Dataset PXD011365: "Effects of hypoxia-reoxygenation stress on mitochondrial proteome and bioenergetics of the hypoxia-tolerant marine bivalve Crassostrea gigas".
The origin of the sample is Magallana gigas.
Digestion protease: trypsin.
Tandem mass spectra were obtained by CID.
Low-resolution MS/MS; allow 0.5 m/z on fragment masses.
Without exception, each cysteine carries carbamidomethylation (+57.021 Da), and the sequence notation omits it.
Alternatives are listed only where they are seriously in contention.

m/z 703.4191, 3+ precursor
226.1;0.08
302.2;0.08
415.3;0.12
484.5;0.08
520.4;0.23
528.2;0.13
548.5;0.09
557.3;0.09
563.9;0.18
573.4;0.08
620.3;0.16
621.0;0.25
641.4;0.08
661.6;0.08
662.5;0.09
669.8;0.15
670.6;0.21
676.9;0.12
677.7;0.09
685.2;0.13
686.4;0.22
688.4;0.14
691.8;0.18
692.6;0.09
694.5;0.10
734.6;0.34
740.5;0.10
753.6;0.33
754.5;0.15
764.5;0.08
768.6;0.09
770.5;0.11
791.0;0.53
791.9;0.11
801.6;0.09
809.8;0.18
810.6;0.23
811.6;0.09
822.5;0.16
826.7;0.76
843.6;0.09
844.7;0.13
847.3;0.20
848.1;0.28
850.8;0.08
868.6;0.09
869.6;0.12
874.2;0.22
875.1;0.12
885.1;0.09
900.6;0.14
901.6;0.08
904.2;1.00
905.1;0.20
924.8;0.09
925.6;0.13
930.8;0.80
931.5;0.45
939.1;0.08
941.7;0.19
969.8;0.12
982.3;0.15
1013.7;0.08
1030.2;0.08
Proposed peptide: LREEILNVQLDVLEALIK (prob. 90%)
Monoisotopic mass: 2107.2253 Da
Share of listed intensity explained: 20%
Neutral mass: 2107.235 Da
Order not fixed by the main ion series: L1-E4, L6-N7, E14-K18
Ions assigned:
| m/z | ion |
|---|---|
| 791.0 | y(14)²⁺ |
| 734.6 | y(13)²⁺ |
| 621.0 | y(11)²⁺ |
| 686.4 | y(6) |
| 900.6 | y(8) |
| 528.2 | b(4) |
| 768.6 | b(13)²⁺ |
| 662.5 | b(11)²⁺ |
| 868.6 | b(7) or b(15)²⁺ |
| 548.5 | b(9)²⁺ |
| 901.6 | y(8)+i |
| 484.5 | b(8)²⁺ |
| 641.4 | b(5) |
| 1013.7 | y(9) |
| 573.4 | y(5) |